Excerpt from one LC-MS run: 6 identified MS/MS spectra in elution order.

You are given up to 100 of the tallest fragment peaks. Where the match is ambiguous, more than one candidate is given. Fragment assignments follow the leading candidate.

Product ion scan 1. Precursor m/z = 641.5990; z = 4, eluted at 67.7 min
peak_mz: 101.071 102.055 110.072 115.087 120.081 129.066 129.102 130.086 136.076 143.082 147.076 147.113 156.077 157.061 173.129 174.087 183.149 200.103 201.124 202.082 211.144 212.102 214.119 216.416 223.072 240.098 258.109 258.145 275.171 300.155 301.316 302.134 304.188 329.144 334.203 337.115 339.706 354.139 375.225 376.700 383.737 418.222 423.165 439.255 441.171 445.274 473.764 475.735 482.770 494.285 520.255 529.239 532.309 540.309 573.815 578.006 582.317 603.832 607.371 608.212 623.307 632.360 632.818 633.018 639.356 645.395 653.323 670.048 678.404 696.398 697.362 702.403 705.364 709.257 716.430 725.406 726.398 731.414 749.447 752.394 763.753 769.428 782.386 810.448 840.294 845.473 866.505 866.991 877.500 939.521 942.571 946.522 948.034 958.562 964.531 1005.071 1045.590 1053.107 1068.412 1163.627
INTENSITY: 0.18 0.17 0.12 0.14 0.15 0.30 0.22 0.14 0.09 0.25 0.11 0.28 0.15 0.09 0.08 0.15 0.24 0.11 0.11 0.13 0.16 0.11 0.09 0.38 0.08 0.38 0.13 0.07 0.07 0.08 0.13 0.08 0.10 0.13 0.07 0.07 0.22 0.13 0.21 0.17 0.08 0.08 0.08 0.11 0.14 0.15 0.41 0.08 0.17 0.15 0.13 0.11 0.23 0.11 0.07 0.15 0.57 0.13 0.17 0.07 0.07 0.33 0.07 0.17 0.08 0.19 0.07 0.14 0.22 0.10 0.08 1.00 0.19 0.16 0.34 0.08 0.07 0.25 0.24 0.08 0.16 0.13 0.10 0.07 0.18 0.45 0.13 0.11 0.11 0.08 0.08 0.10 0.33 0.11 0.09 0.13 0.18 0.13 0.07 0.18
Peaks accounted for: 147.113 = y(1), 334.203 = y(6)++, 1163.627 = y(12), 582.317 = y(12)++, 540.309 = y(16)+++, 866.505 = y(17)++, 578.006 = y(17)+++, 948.034 = y(18)++, 632.360 = y(18)+++, 670.048 = y(19)+++, 1053.107 = y(20)++, 702.403 = y(20)+++, 731.414 = y(21)+++, 769.428 = y(22)+++, 258.109 = b(2), 129.102 = y(1)-H2O, 130.086 = y(1)-NH3, 939.521 = y(18)-NH3++, 240.098 = b(2)-H2O, 354.139 = b(3)-H2O, 441.171 = b(4)-H2O, 102.055 = a(1), 212.102 = int. PGG, 214.119 = int. GGV, 101.071 = imm. Q, 110.072 = imm. H, 136.076 = imm. Y
Best hit: EQNSPIYISRVIPGGVADRHGGLK, very likely, 90%
Modified residues: none | Chemical formula: C112H183N35O34 | Error: +0.1 ppm | Backbone bonds with an ion: 10 of 23 | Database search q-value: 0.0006

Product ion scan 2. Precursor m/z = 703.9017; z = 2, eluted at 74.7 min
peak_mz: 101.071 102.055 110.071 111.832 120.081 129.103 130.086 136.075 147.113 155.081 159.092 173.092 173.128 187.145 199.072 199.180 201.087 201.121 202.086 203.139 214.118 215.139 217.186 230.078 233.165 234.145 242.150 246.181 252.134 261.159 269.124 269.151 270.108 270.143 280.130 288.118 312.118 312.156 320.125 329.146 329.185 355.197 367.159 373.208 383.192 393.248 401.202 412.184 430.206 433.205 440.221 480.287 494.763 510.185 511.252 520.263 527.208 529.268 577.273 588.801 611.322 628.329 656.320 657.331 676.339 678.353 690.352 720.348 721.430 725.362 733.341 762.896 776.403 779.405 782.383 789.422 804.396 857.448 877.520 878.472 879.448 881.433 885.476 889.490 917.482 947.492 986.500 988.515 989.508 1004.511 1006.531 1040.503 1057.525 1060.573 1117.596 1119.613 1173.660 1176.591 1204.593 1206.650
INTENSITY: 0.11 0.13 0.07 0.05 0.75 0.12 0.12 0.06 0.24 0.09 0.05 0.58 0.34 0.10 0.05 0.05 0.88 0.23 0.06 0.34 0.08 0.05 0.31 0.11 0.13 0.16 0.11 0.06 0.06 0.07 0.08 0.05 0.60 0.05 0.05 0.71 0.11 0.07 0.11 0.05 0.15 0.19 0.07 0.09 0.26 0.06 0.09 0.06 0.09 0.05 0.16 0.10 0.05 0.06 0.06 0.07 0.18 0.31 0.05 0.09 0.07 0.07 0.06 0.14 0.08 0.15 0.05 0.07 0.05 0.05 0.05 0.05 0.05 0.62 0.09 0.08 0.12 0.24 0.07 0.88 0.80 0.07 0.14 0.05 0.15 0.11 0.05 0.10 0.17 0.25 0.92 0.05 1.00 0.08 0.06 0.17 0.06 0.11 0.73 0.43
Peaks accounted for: 147.113 = y(1), 234.145 = y(2), 215.139 = b(2), 947.492 = b(9), 1060.573 = b(10), 1173.660 = b(11), 129.103 = y(1)-H2O, 130.086 = y(1)-NH3, 187.145 = a(2), 120.081 = imm. F
Best hit: TLAVSRFGDLISK, very likely, 90%
Modified residues: none | Chemical formula: C63H107N17O19 | Error: -2.9 ppm | Backbone bonds with an ion: 5 of 12 | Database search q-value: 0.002

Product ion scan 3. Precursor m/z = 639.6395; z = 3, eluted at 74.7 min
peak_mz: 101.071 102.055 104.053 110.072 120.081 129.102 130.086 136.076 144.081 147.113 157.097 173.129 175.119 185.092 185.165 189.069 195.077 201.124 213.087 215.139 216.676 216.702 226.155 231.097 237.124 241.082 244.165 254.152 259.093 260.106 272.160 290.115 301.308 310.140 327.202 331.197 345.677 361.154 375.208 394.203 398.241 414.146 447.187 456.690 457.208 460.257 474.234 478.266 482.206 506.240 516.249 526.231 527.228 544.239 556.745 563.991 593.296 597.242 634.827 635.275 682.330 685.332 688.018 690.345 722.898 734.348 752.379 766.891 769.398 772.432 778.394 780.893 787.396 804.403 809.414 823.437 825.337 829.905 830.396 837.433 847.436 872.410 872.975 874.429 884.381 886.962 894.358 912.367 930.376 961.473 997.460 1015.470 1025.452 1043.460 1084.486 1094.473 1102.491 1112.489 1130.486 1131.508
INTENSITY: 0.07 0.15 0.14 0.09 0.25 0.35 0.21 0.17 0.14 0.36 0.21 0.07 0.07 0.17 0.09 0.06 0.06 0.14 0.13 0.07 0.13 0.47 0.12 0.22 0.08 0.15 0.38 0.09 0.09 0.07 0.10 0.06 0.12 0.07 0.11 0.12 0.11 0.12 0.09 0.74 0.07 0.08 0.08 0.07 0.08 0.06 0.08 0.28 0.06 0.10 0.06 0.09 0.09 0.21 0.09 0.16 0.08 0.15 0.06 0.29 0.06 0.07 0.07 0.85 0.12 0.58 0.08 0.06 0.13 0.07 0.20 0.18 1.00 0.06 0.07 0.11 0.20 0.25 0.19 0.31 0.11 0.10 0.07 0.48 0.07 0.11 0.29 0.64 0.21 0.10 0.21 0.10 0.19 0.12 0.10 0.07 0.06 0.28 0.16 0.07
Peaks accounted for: 147.113 = y(1), 244.165 = y(2), 331.197 = y(3), 478.266 = y(4), 593.296 = y(5), 690.345 = y(6), 345.677 = y(6)++, 787.396 = y(7), 394.203 = y(7)++, 874.429 = y(8), 778.394 = y(14)++, 829.905 = y(15)++, 259.093 = b(2), 930.376 = b(8), 1043.460 = b(9), 1130.486 = b(10), 129.102 = y(1)-H2O, 130.086 = y(1)-NH3, 226.155 = y(2)-H2O, 157.097 = y(3)-H2O++, 460.257 = y(4)-H2O, 241.082 = b(2)-H2O, 597.242 = b(5)-H2O, 825.337 = b(7)-H2O, 912.367 = b(8)-H2O, 456.690 = b(8)-H2O++, 1025.452 = b(9)-H2O, 1112.489 = b(10)-H2O, 556.745 = b(10)-H2O++, 102.055 = a(1), 231.097 = a(2), 1015.470 = a(9), 173.129 = int. SI-CO, 185.092 = int. SP, 201.124 = int. SI, 213.087 = int. PD, 310.140 = int. PPD, 447.187 = int. PDFS, 457.208 = int. PPDF, 516.249 = int. PMSIS, 544.239 = int. PPDFS, 104.053 = imm. M, 120.081 = imm. F
Best hit: EECPRPMSISPPDFSPK, very likely, 90%
Modified residues: none | Chemical formula: C83H129N21O27S2 | Error: +8.3 ppm | Backbone bonds with an ion: 11 of 16 | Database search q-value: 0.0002
Probably mixed in: EGMNIVEAMER (2+), giving 175.119 = y(1), 506.240 = y(4), 734.348 = y(6), 847.436 = y(7), 961.473 = y(8)

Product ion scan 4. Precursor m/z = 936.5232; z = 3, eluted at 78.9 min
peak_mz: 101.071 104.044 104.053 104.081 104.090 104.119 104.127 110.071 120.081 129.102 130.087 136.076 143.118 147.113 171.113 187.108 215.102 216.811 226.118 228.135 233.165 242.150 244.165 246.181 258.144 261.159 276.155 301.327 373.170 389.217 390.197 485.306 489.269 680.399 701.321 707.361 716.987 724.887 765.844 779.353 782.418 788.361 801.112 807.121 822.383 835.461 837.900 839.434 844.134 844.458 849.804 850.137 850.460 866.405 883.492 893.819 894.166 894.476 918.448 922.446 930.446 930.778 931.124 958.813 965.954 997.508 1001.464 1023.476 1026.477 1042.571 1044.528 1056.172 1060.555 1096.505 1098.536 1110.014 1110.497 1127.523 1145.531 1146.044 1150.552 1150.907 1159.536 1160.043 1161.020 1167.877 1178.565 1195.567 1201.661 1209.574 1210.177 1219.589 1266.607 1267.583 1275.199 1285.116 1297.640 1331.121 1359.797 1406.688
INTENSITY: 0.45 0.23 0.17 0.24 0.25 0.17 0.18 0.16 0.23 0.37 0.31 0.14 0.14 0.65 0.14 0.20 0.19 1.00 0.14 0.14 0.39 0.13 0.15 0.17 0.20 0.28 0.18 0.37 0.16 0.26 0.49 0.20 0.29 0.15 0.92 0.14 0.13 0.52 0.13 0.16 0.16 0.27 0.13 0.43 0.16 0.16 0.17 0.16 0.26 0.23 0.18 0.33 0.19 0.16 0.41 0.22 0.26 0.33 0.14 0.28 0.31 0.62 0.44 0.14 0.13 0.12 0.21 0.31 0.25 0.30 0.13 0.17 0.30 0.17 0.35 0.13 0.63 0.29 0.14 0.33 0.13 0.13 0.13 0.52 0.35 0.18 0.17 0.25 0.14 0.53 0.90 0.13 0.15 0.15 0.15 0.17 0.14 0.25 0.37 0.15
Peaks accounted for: 147.113 = y(1), 1359.797 = y(12), 680.399 = y(12)++, 883.492 = y(16)++, 1210.177 = y(22)++, 807.121 = y(22)+++, 849.804 = y(23)+++, 261.159 = b(2), 389.217 = b(3), 1042.571 = b(9), 724.887 = b(13)++, 997.508 = b(18)++, 129.102 = y(1)-H2O, 130.087 = y(1)-NH3, 1201.661 = y(22)-NH3++, 233.165 = a(2), 101.071 = imm. Q, 120.081 = imm. F, 136.076 = imm. Y, 850.137 = y(23)+++ 13C
Best hit: FLQPGSQRKPPPDGPYVEVVRTVLK, very likely, 90%
Modified residues: none | Chemical formula: C129H207N35O35 | Error: -0.6 ppm | Backbone bonds with an ion: 6 of 24 | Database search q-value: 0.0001

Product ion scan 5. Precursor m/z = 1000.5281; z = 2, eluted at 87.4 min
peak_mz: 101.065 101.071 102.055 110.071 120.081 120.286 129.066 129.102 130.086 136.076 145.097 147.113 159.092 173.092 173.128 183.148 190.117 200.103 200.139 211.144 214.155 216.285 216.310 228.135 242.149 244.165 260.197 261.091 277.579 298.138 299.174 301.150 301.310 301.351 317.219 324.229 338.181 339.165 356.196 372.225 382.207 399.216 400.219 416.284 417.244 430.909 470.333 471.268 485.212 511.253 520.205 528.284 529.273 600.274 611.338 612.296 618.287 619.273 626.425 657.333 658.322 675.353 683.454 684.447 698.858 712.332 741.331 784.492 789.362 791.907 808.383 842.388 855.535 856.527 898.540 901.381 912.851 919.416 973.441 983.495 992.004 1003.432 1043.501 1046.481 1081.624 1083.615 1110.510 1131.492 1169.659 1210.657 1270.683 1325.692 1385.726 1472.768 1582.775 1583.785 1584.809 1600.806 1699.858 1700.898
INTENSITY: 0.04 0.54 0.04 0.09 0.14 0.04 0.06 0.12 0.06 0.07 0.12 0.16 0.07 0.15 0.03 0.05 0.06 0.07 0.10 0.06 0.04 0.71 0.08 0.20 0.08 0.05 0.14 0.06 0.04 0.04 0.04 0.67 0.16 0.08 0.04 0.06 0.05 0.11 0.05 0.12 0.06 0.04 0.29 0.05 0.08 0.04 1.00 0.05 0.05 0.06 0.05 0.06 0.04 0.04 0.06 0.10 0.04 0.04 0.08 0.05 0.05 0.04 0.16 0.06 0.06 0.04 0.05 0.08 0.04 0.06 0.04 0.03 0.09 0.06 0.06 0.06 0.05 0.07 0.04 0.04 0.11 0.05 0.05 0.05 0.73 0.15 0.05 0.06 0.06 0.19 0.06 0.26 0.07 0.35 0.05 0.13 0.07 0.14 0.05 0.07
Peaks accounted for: 147.113 = y(1), 260.197 = y(2), 317.219 = y(3), 416.284 = y(4), 898.540 = y(9), 1169.659 = y(12), 1270.683 = y(13), 1385.726 = y(14), 242.149 = b(2), 129.102 = y(1)-H2O, 130.086 = y(1)-NH3, 485.212 = b(4)-NH3, 712.332 = b(6)-H2O, 901.381 = b(8)-NH3, 101.071 = a(1), 214.155 = a(2), 992.004 = precursor-NH3++, 102.055 = imm. E
Best hit: QLMELDTSPSPSAQVVGLK, very likely, 90%
Modified residues: none | Chemical formula: C86H146N22O30S | Error: +6.0 ppm | Backbone bonds with an ion: 9 of 18 | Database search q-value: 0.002

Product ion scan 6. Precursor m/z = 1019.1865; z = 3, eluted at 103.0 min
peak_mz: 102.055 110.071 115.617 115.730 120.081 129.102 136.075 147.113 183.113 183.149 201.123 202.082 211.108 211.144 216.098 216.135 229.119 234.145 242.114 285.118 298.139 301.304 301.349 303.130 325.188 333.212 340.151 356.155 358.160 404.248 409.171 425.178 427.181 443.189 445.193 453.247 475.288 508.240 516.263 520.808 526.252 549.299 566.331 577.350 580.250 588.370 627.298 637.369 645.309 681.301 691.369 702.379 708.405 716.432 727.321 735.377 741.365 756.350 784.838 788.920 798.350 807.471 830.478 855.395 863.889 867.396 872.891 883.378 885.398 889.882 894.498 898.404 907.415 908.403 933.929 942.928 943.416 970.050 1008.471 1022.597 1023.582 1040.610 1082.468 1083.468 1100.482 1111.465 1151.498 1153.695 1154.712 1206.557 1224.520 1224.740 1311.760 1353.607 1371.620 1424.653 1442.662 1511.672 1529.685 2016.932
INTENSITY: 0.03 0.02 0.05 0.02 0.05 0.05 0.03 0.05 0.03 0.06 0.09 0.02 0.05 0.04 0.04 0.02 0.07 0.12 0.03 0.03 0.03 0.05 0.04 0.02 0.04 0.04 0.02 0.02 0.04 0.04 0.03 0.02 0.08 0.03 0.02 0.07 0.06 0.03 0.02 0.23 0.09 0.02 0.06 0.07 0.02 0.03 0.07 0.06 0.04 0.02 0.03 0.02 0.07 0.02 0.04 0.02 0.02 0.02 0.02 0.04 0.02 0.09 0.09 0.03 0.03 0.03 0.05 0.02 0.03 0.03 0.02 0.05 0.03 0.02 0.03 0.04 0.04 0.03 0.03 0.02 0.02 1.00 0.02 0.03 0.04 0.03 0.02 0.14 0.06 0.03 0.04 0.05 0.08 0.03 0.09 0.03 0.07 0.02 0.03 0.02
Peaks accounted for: 147.113 = y(1), 234.145 = y(2), 333.212 = y(3), 404.248 = y(4), 475.288 = y(5), 588.370 = y(6), 716.432 = y(7), 830.478 = y(8), 1040.610 = y(10), 520.808 = y(10)++, 1153.695 = y(11), 577.350 = y(11)++, 1224.740 = y(12), 1311.760 = y(13), 229.119 = b(2), 358.160 = b(3), 445.193 = b(4), 645.309 = b(6), 1008.471 = b(9), 1111.465 = b(10), 1371.620 = b(12), 1442.662 = b(13), 1529.685 = b(14), 872.891 = b(16)++, 129.102 = y(1)-H2O, 216.135 = y(2)-H2O, 1022.597 = y(10)-H2O, 1023.582 = y(10)-NH3, 211.108 = b(2)-H2O, 340.151 = b(3)-H2O, 427.181 = b(4)-H2O, 526.252 = b(5)-H2O, 627.298 = b(6)-H2O, 1206.557 = b(11)-H2O, 1353.607 = b(12)-H2O, 1424.653 = b(13)-H2O, 1511.672 = b(14)-H2O, 756.350 = b(14)-H2O++, 863.889 = b(16)-H2O++, 907.415 = b(17)-H2O++, 942.928 = b(18)-H2O++, 943.416 = b(18)-NH3++, 102.055 = a(1), 201.123 = a(2), 183.149 = int. LP-CO, 202.082 = int. SN, 211.144 = int. LP, 216.098 = int. NT, 285.118 = int. SNT-H2O, 303.130 = int. SNT, 325.188 = int. PIN, 453.247 = int. PINQ, 566.331 = int. PINQI, 637.369 = int. PINQIA, 727.321 = int. PEHCIF, 110.071 = imm. H, 120.081 = imm. F
Best hit: EVESVTPEHCIFASNTSALPINQIAAVSK, near certain, 99%
Modified residues: none | Chemical formula: C133H215N35O45S | Error: +1.5 ppm | Backbone bonds with an ion: 21 of 28 | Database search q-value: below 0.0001

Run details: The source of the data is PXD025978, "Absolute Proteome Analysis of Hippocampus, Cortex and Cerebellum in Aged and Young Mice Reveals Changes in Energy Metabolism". Organism of origin: Mus musculus. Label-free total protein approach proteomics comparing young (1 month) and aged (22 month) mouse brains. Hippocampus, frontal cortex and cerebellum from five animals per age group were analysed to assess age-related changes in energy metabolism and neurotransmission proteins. The sample: strain: C57BL/10J; extract: SDS lysate, MED FASP LysC and trypsin digest. Protein cleavage by trypsin. Instrument: Q Exactive HF (fragmentation by HCD).